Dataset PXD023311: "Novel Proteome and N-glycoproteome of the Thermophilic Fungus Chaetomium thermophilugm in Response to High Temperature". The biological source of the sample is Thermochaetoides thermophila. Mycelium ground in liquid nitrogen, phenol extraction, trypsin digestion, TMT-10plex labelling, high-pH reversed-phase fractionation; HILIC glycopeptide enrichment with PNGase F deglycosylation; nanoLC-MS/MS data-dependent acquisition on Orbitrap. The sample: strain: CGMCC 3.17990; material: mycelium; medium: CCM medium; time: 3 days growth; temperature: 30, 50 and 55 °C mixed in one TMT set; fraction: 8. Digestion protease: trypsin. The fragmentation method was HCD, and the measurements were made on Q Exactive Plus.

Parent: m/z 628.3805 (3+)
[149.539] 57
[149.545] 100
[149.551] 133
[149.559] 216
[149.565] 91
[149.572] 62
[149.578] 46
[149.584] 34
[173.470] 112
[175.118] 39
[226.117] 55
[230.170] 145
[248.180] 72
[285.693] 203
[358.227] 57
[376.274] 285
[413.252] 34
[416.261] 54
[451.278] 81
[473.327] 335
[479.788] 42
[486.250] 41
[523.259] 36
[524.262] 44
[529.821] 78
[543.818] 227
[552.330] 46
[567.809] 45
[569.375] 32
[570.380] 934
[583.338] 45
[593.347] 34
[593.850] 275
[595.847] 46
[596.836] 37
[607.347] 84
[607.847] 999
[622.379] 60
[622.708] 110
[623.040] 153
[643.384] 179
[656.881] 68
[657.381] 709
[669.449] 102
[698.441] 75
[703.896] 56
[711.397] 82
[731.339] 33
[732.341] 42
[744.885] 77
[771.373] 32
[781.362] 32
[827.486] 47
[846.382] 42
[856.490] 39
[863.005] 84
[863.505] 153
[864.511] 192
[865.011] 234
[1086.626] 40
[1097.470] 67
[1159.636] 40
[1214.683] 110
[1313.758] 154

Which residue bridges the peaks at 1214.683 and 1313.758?
Peak-to-peak difference 99.075; matches valine (V), residue mass 99.068.

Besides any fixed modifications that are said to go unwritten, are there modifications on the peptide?
Yes. To report: a TMT 6/10/11-plex tag on the N-terminus, a TMT 6/10/11-plex tag on K2 and a TMT 6/10/11-plex tag on K11.

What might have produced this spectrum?
(tmt)-GK(tmt)QEGQQVPPK(tmt) (confidence 99%)

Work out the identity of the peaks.
* 230.17 = whole tag
* 285.69 = y3^2+
* 376.27 = y1
* 451.28 = b4^2+
* 473.33 = y2
* 479.79 = b5^2+
* 543.82 = b6^2+
* 570.38 = y3
* 607.85 = b7^2+
* 622.38 = parent-H2O^3+
* 622.71 = parent-NH3^3+
* 623.04 = parent-NH3^3+ isotope
* 657.38 = b8^2+
* 669.45 = y4
* 1086.63 = b6
* 1214.68 = b7
* 1313.76 = b8

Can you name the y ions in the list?
y1, y2, y3 and y4.

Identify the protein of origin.
Translation initiation factor eIF2B subunit delta (CTHT_0028980, G0S811, Chaetomium thermophilum), residues 96 to 106.

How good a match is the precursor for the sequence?
theoretical_mz=628.3821; error=-2.6 ppm.

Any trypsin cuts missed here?
1 (after K2).